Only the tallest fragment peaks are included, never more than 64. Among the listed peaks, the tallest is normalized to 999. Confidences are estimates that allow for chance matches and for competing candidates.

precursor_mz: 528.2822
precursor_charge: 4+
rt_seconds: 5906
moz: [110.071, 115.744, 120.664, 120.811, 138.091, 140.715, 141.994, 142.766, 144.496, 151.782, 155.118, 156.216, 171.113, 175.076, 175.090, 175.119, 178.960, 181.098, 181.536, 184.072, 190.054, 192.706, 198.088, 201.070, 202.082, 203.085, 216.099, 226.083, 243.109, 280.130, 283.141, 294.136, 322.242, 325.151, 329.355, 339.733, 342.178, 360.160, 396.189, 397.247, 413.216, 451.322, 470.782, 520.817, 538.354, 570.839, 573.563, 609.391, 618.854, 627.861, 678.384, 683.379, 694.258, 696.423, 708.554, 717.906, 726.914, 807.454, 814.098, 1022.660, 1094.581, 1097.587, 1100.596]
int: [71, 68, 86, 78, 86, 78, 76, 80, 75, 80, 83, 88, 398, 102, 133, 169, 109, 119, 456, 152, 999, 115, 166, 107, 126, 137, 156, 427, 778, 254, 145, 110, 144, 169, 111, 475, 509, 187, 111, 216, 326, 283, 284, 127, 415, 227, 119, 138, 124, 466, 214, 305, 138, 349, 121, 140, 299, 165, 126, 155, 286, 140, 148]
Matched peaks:
y(1)+ +R	175.119
y(3)++ +AK(+304.21)	339.733
y(4)++ +D	397.247
y(5)++ +F	470.782
y(7)++ +TV	570.839
y(8)++ +N	627.861
y(9)++ +T	678.384
y(10)++ +P	726.914
b(2)+ +NQ	243.109
b(3)+ +V	342.178
b(4)+ +A	413.216
y(8)-H2O++	618.854
y(10)-H2O++	717.906
b(2)-NH3+	226.083
b(3)-NH3+	325.151
b(4)-NH3+	396.189
Peptide: NQVAMNPTNTVFDAK(+304.21)R 99%
Elemental formula: C84[13C]7H149N25[15N]2O28S
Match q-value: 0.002
Source protein: Heat shock cognate 71 kDa protein (Hspa8, P63017)
Position in protein: 57-72
Organism: Mus musculus
Observed mass: 2109.100 Da

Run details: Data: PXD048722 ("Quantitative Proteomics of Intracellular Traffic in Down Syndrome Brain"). The origin of the sample is Mus musculus. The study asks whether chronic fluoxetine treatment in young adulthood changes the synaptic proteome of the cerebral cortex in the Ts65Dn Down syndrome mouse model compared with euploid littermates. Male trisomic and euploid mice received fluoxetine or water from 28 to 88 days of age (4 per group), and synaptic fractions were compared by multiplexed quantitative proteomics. Recorded for this sample: strain: Ts65Dn x B6C3F1 offspring; material: cerebral cortex synaptic fraction; extract: Triton-insoluble synaptic fraction. Proteins were proteolysed with trypsin. Measurements were performed with Orbitrap Fusion as the instrument.